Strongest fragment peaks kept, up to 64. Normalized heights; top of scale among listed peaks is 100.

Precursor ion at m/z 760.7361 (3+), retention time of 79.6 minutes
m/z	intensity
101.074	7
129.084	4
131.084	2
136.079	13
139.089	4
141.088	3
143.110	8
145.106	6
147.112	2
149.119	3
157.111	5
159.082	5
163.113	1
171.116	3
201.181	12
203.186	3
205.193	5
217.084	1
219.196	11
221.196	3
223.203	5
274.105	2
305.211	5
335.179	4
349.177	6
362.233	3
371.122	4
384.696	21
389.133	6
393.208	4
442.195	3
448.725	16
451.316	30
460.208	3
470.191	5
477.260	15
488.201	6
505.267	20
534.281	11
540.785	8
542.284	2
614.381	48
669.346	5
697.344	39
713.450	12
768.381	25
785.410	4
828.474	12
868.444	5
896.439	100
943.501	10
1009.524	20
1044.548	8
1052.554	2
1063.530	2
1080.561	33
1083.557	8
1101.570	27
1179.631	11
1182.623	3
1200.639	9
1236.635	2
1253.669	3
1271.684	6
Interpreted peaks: 274.105 (internal-GTD), 305.211 (intact tag), 362.233 (b1), 451.316 (y1), 542.284 (y7-18^2), 614.381 (y2), 713.450 (y3), 828.474 (y4), 943.501 (y5), 1044.548 (y6), 1083.557 (y7-18), 1101.570 (y7), 1182.623 (y8-18), 1200.639 (y8), 1253.669 (y9-18), 1271.684 (y9)
Top candidate: [+304.2054]-GNGYAQIAVGTDDVYK[+304.2054] via the M+1 peak [probable]
Formula: C87[13C]14H159N25[15N]2O32
Observed mass: 2279.186 Da (M+1 peak)

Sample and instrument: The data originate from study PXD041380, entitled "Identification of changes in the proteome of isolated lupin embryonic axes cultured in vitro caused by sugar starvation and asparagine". The study covers Lupinus albus and Lupinus mutabilis. Conditions of this sample: material: embryonic axes; time: 96 h in vitro culture; medium: Heller medium. Proteins were cut into peptides with trypsin. The measurements were made on Q Exactive.